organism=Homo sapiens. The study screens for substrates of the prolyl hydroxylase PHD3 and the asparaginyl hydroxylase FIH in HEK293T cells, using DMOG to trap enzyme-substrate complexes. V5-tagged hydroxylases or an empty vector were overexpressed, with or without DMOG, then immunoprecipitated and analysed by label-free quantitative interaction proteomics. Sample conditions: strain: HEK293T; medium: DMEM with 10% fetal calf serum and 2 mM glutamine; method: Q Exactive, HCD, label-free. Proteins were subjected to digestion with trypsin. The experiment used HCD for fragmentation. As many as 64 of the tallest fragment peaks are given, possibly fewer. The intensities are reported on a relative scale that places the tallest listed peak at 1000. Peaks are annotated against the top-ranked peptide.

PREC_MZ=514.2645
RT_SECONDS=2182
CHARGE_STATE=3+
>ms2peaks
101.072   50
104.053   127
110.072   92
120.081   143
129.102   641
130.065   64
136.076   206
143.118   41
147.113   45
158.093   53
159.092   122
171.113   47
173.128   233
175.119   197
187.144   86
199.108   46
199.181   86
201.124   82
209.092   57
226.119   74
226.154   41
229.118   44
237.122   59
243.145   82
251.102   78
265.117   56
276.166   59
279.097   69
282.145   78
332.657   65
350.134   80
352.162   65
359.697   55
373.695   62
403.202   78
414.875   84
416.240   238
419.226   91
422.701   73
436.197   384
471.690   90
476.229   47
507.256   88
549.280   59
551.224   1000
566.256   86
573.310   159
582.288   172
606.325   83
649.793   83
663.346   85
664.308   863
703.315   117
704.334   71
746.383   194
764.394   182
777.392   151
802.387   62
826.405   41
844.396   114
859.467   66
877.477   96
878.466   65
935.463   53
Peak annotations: [(175.119, "y1"), (276.166, "y2"), (436.197, "y3"), (551.224, "y4"), (664.308, "y5"), (332.657, "y5++"), (777.392, "y6"), (935.463, "y8"), (243.145, "b2"), (507.256, "b4"), (606.325, "b5"), (663.346, "b6"), (764.394, "b7"), (877.477, "b8"), (158.093, "y1-NH3"), (226.119, "b2-NH3"), (746.383, "b7-H2O"), (373.695, "b7-H2O++"), (859.467, "b8-H2O"), (201.124, "int(LD-CO)"), (229.118, "int(LD)"), (237.122, "int(TY-CO)"), (265.117, "int(TY)"), (136.076, "imm(Y)")]
Sequence: NKTYVGTLLDC(cam)TR - confident, 98%
Elemental formula: C65H109N19O22S
Precursor mass error: +0.1 ppm
Share of listed intensity explained: 51%
Backbone bonds with an ion: 10 of 12
Organism: Homo sapiens
Neutral mass: 1539.772 Da
Order not fixed by the main ion series: N1-K2, T3-Y4